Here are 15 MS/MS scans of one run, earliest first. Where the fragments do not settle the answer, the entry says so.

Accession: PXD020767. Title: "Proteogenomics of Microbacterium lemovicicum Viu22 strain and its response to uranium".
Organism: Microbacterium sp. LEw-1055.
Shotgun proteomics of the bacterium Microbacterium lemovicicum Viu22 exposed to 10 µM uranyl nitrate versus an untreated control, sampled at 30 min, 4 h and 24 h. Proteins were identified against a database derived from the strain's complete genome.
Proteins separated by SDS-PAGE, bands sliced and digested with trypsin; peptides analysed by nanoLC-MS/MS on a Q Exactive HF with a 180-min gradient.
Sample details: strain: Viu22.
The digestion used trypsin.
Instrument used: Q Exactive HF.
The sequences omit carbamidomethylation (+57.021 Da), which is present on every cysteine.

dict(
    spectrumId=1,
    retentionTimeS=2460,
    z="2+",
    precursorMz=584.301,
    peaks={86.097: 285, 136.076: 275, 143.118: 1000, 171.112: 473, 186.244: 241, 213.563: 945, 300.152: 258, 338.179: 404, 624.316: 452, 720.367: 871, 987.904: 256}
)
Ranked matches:
#1 GLEIMPHQSR, fairly high
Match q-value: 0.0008; Measured neutral mass: 1166.587 Da
Fragment ions:
- y5, 624.32
- b2, 171.11
- b3, 300.15
- a2, 143.12
- immonium L/I, 86.10

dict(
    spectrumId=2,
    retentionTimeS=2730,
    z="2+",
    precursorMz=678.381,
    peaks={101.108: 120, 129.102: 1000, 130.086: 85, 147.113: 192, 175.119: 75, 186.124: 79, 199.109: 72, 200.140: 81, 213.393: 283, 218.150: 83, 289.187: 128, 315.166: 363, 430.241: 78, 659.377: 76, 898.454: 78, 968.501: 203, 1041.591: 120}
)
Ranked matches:
#1 KADPSVVEAAVAAK, high
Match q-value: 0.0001; Measured neutral mass: 1354.747 Da
Fragment ions:
- y1, 147.11
- y2, 218.15
- y3, 289.19
- y7, 659.38
- y11, 1041.59
- b2, 200.14
- b3, 315.17
- b10, 968.50
- y1-H2O, 129.10
- y1-NH3, 130.09
- a1, 101.11

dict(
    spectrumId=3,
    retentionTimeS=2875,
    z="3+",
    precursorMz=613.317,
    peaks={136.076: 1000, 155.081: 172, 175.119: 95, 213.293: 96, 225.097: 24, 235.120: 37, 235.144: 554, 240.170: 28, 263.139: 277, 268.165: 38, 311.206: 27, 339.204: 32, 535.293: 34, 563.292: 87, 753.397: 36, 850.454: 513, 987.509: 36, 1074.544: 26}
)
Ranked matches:
#1 VYYPGLASHPGHELAAR, fairly high
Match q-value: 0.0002; Measured neutral mass: 1836.929 Da
Fragment ions:
- y1, 175.12
- y7, 753.40
- y8, 850.45
- y9, 987.51
- y10, 1074.54
- b2, 263.14
- a2, 235.14
- internal-PG, 155.08
- internal-SH, 225.10
- internal-HP, 235.12
- internal-PGL, 268.17
- internal-PGLA, 339.20
- internal-PGLASH, 563.29
- immonium Y, 136.08

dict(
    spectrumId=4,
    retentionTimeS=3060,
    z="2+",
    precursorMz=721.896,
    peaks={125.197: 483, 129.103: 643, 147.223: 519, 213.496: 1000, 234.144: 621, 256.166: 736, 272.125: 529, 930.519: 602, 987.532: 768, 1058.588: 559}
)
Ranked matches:
#1 AAIEAGPGASTAVISK, fairly high
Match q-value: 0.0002; Measured neutral mass: 1441.777 Da
Fragment ions:
- y2, 234.14
- y10, 930.52
- y11, 987.53
- y12, 1058.59
- b3, 256.17
- y1-H2O, 129.10

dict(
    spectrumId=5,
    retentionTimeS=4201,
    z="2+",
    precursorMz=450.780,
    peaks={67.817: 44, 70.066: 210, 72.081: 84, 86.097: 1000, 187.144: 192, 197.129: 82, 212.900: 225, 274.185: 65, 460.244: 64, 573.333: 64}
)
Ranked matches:
#1 LTLLADRV, fairly high
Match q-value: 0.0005; Protein: SAM-dependent methyltransferase (NS220_02845, A0A147F0E4); Position in protein: 388-395; Measured neutral mass: 899.545 Da
Fragment ions:
- y2, 274.19
- y4, 460.24
- y5, 573.33
- b2-H2O, 197.13
- a2, 187.14
- immonium V, 72.08
- immonium L/I, 86.10

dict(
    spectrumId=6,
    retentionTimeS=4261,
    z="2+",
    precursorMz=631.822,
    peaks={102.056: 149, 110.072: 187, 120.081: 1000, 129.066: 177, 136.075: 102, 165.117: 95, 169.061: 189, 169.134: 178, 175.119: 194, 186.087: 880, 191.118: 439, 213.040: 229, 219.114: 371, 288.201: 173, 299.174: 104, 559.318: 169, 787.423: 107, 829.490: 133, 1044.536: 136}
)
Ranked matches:
#1 FAAGELDAAELR, fairly high
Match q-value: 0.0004; Measured neutral mass: 1261.629 Da
Fragment ions:
- y1, 175.12
- y2, 288.20
- y5, 559.32
- y7, 787.42
- y10, 1044.54
- b2, 219.11
- a2, 191.12
- internal-AG, 129.07
- immonium E, 102.06
- immonium F, 120.08

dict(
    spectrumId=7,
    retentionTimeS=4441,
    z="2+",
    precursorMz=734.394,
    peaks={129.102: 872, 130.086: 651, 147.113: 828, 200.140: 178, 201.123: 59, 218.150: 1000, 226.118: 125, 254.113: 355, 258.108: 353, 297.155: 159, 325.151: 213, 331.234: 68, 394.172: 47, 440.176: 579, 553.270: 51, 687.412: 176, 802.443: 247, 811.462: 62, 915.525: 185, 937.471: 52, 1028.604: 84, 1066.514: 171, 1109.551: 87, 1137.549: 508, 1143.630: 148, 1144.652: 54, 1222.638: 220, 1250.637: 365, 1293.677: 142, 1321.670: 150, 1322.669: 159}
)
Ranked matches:
#1 (-17.03)-QAAADLIDREAIAK, high
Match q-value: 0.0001; Measured neutral mass: 1466.773 Da
Fragment ions:
- y1, 147.11
- y2, 218.15
- y3, 331.23
- y6, 687.41
- y7, 802.44
- y8, 915.53
- y9, 1028.60
- y10, 1143.63
- b3, 254.11
- b4, 325.15
- b5, 440.18
- b9, 937.47
- b10, 1066.51
- b11, 1137.55
- b12, 1250.64
- b13, 1321.67
- y1-H2O, 129.10
- y1-NH3, 130.09
- y2-H2O, 200.14
- y2-NH3, 201.12
- a3, 226.12
- a4, 297.16
- a11, 1109.55
- a12, 1222.64
- a13, 1293.68
- internal-AAD, 258.11
- b13 isotope, 1322.67

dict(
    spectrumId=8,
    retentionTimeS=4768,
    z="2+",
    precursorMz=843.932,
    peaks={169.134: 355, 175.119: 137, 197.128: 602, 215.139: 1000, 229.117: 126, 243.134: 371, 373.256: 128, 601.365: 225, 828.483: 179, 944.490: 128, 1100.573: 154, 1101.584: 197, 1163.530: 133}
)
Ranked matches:
#1 EIVEDSADQVVEVVR, fairly high
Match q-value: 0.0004; Measured neutral mass: 1685.849 Da
Fragment ions:
- y1, 175.12
- y3, 373.26
- y5, 601.37
- y7, 828.48
- y10, 1101.58
- b2, 243.13
- a2, 215.14
- internal-VE, 229.12

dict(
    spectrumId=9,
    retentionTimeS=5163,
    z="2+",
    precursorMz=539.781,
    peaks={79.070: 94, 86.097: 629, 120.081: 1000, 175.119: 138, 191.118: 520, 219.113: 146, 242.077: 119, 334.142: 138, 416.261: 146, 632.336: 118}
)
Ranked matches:
#1 AFDLTDALGR, high
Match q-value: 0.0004; Measured neutral mass: 1077.547 Da
Fragment ions:
- y1, 175.12
- y4, 416.26
- y6, 632.34
- b2, 219.11
- b3, 334.14
- a2, 191.12
- immonium L/I, 86.10
- immonium F, 120.08

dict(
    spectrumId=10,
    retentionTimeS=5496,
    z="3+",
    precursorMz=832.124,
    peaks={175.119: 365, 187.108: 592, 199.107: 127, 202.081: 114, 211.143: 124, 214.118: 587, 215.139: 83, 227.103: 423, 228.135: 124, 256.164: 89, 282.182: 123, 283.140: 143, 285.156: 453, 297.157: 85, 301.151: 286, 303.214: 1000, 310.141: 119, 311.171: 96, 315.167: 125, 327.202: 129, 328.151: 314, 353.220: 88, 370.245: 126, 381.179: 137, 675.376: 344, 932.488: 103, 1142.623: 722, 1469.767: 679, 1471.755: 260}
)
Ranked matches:
#1 VSNLTIAAAALPETPIAADSGLDKR, fairly high
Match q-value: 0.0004; Measured neutral mass: 2493.350 Da
Fragment ions:
- y1, 175.12
- y2, 303.21
- y6, 675.38
- y9, 932.49
- y11, 1142.62
- y14, 1469.77
- b2, 187.11
- b3, 301.15
- b3-H2O, 283.14
- internal-TP, 199.11
- internal-SN, 202.08
- internal-LP, 211.14
- internal-AAA, 214.12
- internal-LT, 215.14
- internal-PE, 227.10
- internal-NL, 228.14
- internal-IAA, 256.16
- internal-ALP, 282.18
- internal-AAAA, 285.16
- internal-SNL-H2O, 297.16
- internal-PET-H2O, 310.14
- internal-SNL, 315.17
- internal-IAAA, 327.20
- internal-PET, 328.15
- internal-AALP, 353.22

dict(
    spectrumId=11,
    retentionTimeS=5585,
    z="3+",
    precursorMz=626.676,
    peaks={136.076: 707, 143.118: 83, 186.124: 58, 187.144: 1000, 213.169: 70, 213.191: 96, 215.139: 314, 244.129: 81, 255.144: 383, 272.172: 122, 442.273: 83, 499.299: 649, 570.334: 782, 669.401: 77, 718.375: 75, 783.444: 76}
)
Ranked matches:
#1 TLVDKDIFYNVAGGLPR, fairly high
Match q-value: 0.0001; Measured neutral mass: 1877.006 Da
Fragment ions:
- y2, 272.17
- y4, 442.27
- y5, 499.30
- y6, 570.33
- y7, 669.40
- y8, 783.44
- b2, 215.14
- y2-NH3, 255.14
- a2, 187.14
- internal-DK, 244.13
- immonium Y, 136.08

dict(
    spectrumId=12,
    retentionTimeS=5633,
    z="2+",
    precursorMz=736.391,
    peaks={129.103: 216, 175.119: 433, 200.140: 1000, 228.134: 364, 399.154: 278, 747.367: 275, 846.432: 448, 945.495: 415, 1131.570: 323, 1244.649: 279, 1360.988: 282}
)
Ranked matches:
#1 NLLDAVVAEGSVER, fairly high
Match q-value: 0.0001; Measured neutral mass: 1470.767 Da
Fragment ions:
- y1, 175.12
- y7, 747.37
- y8, 846.43
- y9, 945.50
- y11, 1131.57
- y12, 1244.65
- b2, 228.13
- a2, 200.14

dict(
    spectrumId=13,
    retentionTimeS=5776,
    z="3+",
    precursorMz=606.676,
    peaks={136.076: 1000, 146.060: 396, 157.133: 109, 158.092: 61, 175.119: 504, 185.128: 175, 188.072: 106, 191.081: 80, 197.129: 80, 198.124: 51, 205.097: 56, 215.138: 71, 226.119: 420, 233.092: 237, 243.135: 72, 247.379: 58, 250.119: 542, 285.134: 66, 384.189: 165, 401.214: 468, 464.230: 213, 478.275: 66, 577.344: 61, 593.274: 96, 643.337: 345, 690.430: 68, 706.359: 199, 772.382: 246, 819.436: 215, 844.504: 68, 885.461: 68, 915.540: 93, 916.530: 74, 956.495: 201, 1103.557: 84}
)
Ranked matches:
#1 ALVGHVLATALELEPER, high
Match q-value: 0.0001; Measured neutral mass: 1817.006 Da
Fragment ions:
- y1, 175.12
- y3, 401.21
- y5, 643.34
- y6, 772.38
- y7, 885.46
- y8, 956.50
- b2, 185.13
- b5, 478.28
- b6, 577.34
- b7, 690.43
- y1-NH3, 158.09
- y3-NH3, 384.19
- b9-H2O, 844.50
- b10-H2O, 915.54
- a2, 157.13

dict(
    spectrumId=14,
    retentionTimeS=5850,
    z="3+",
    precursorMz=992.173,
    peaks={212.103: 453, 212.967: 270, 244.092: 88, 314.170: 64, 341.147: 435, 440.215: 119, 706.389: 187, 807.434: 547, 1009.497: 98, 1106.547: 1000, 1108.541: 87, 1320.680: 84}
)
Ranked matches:
#1 VPNESETAETVRLEVTLPSDTPFTSVR, low
Measured neutral mass: 2973.497 Da
Fragment ions:
- y6, 706.39
- y7, 807.43
- y9, 1009.50
- y10, 1106.55
- y12, 1320.68
- b4, 440.22
- internal-PN, 212.10
- internal-NE, 244.09
- internal-PNE, 341.15

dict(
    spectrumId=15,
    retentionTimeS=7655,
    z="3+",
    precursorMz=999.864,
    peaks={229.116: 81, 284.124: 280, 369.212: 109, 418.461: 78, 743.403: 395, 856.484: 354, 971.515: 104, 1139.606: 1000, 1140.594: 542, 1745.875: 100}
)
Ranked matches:
#1 GDFGAIQIRPDFSLVELPADLPAATLDR, low
Measured neutral mass: 2996.570 Da
Fragment ions:
- y7, 743.40
- y8, 856.48
- y9, 971.52
- y11, 1139.61
- b16, 1745.88
- internal-VE, 229.12
- internal-PAD, 284.12